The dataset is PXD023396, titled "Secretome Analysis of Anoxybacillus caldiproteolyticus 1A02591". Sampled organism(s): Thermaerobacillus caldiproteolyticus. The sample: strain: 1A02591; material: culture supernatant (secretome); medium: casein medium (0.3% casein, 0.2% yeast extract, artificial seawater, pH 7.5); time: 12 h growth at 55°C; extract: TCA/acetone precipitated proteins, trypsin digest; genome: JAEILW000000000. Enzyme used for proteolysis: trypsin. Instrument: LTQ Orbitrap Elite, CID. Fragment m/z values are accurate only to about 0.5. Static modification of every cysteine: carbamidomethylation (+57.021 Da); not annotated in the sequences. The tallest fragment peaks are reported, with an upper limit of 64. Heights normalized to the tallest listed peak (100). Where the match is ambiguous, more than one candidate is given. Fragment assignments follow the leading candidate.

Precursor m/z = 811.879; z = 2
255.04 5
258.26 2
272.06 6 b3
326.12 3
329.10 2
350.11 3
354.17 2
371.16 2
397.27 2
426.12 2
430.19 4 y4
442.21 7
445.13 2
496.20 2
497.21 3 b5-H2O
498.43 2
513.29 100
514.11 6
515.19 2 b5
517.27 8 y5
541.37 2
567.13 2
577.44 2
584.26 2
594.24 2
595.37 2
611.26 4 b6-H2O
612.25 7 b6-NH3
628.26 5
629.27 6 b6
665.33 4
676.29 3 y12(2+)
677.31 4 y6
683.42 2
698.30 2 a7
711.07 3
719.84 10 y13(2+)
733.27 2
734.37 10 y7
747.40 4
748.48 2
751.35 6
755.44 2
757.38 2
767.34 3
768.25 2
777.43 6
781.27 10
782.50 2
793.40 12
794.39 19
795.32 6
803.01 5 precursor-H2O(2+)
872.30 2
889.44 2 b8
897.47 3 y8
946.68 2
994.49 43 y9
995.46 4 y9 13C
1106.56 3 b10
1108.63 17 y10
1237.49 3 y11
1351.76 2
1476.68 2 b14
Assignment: LASNENPYGCSPSVK
Estimated confidence: 99%
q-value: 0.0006; From protein: Histidinol-phosphate aminotransferase (hisC, A0A7V9Z6R4); Residues: 34-48; Measured neutral mass: 1621.743 Da